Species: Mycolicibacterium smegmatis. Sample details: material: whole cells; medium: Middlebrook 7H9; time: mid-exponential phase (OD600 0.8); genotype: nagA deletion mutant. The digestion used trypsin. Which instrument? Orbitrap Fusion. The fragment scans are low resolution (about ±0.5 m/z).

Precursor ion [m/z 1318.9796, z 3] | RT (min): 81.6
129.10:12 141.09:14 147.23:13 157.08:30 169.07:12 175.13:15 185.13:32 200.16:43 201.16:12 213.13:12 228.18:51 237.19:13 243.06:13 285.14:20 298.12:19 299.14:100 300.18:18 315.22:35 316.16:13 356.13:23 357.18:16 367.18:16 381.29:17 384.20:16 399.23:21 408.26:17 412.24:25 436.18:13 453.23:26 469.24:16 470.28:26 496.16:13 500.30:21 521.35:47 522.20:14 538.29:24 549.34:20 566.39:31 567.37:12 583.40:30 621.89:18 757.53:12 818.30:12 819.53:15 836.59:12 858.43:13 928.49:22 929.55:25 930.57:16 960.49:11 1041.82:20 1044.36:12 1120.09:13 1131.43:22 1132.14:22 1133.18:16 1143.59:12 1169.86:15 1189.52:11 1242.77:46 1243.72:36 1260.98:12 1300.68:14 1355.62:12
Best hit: ALNLGNPDPAETYSSSPHLYEDLDIPTDATGTVGKPAK
Probability correct: 0.90
Other contenders: none found
PTMs: none | Formula: C173H268N44O62 | Calculated monoisotopic mass: 3953.9171 Da | Error: -0.0 ppm | Explained intensity: 45% | Backbone bonds with an ion: 14 of 37 | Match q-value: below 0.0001 | Observed mass: 3953.917 Da | Order taken from the database: A1-L2, P7-S16, P17-D24, P26-D28, G31-V33, G34-K35, P36-A37
Ion assignments: 129.10 (y1-H2O) | 147.23 (y1) | 157.08 (a2) | 185.13 (b2) | 200.16 (y2-H2O) | 299.14 (b3) | 315.22 (y3) | 412.24 (b4) | 469.24 (b5) | 500.30 (y5) | 566.39 (b6-NH3) | 567.37 (b6-NH3+i) | 583.40 (b6) | 621.89 (y13²⁺) | 757.53 (y8) | 858.43 (y9) | 929.55 (y10) | 930.57 (y10+i) | 1120.09 (b21-H2O²⁺) | 1169.86 (y22²⁺) | 1242.77 (y13) | 1243.72 (y13+i) | 1355.62 (y14)